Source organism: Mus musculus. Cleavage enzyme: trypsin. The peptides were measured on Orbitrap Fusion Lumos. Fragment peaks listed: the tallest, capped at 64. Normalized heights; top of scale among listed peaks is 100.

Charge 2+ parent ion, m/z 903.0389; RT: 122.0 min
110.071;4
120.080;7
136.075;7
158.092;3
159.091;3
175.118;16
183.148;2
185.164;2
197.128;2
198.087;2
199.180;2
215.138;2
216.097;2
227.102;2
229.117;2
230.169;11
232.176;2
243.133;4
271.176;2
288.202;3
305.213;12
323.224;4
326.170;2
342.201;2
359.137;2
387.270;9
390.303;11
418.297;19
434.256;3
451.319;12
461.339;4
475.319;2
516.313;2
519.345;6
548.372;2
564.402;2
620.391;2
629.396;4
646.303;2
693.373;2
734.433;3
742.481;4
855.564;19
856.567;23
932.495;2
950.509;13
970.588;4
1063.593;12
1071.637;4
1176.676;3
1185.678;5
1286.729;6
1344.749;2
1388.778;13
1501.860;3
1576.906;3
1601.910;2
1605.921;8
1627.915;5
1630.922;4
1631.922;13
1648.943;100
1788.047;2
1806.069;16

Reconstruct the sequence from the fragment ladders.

Since the precursor at m/z 903.0389 has charge 2+, its neutral mass is 1804.063 Da.

y series, C-terminal residue first, counted from water plus a proton (19.018):
y1 175.118: +156.100 = R
y2 288.202: +113.084 = L/I
y3 387.270: +99.068 = V
y4 516.313: +129.043 = E
y5 629.396: +113.083 = L/I
y6 742.481: +113.085 = L/I
y7 855.564: +113.083 = L/I
y8 970.588: +115.024 = D
y9 1071.637: +101.049 = T
y10 1185.678: +114.041 = N
y11 1286.729: +101.051 = T
Subtract the last y ion from the whole peptide (MH+): 518.34 = a gap that fits L/I + T, after taking off the terminal +304.21 (order open)

b series, N-terminal end first, starting from the mass of a proton (1.007):
b1 418.297: +417.290 = L/I with the terminal +304.21
b2 519.345: +101.048 = T
b3 620.391: +101.046 = T
b4 734.433: +114.042 = N
b6 950.509: +216.076 = a gap that fits D + T, or E + S (order open)
b7 1063.593: +113.084 = L/I
b8 1176.676: +113.083 = L/I

Record: peptide [TMTpro]-LTTNTDLILEVLR, matched; mass 1804.063 Da, calculated. The ladders do not distinguish L from I.

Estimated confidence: very high, 99%
Interpreted peaks: 418.297 b1, 855.564 y7, 175.118 y1, 950.509 b6, 1063.593 b7, 305.213 whole tag, 390.303 a1, 387.270 y3, 1286.729 y11, 519.345 b2, 1185.678 y10, 970.588 y8, 742.481 y6, 629.396 y5, 1071.637 y9, 1176.676 b8, 288.202 y2, 734.433 b4, 158.092 y1-NH3, 271.176 y2-NH3, 620.391 b3, 932.495 b6-H2O, 342.201 internal DLI, 516.313 y4